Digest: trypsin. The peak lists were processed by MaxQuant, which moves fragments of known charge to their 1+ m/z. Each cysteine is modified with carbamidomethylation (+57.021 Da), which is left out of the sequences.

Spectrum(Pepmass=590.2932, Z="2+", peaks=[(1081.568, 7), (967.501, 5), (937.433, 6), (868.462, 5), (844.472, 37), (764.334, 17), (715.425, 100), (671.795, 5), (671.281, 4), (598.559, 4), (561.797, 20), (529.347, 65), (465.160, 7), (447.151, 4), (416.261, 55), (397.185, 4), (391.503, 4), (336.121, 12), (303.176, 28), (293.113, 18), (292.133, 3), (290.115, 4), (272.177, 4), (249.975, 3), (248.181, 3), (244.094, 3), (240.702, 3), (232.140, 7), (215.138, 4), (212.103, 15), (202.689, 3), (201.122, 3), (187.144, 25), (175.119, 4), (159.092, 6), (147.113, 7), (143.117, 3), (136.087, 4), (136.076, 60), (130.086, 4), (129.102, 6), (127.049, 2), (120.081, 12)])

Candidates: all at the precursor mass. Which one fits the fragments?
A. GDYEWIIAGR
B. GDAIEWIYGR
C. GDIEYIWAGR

A, sequence GDYEWIIAGR. Looking at matched b and y ions, we get 10 for A, 3 for B and 3 for C.

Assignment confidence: 99%
Assignments: imm(Y) 136.08, imm(W) 159.09, y1 175.12, y2 232.14, int YE 293.11, y3 303.18, b3 336.12, y4 416.26, b4-H2O 447.15, b4 465.16, y5 529.35, y6 715.43, b6 764.33, y7 844.47